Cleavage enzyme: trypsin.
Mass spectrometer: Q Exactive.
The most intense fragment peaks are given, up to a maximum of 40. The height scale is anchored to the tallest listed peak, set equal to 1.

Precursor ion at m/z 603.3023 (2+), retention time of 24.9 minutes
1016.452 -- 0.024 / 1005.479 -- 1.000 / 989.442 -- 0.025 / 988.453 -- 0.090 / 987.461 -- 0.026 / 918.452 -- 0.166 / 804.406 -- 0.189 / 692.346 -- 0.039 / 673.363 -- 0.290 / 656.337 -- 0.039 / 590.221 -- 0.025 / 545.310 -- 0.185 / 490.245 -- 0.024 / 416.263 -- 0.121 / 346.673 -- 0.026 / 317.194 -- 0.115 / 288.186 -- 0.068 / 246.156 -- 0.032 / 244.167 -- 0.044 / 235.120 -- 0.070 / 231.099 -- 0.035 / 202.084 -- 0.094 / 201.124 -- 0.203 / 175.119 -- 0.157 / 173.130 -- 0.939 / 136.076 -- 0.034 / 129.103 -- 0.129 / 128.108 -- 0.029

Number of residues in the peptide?
Its length is 11 residues.

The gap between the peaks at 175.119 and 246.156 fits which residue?
The distance between the peaks is 71.037, which fits the residue mass of alanine (A), 71.037.

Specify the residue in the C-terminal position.
Arginine, R.

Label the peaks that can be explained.
| m/z | ion |
|---|---|
| 175.12 | y1 +R |
| 246.16 | y2 +A |
| 317.19 | y3 +A |
| 416.26 | y4 +V |
| 545.31 | y5 +E |
| 673.36 | y6 +Q |
| 804.41 | y7 +M |
| 918.45 | y8 +N |
| 1005.48 | y9 +S |
| 201.12 | b2 +TV |
| 656.34 | y6-NH3 |
| 987.46 | y9-H2O |
| 988.45 | y9-NH3 |
| 173.13 | a2 |
| 202.08 | int. SN |

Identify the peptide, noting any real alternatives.
TVSNMQEVAAR - 99%

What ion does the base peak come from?
The peak at m/z 1005.479 is assigned to y9, which represents the last 9 residues (SNMQEVAAR), charge 1+.

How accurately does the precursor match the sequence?
+2.5 ppm, based on a calculated m/z of 603.3008.

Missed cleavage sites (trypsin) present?
No.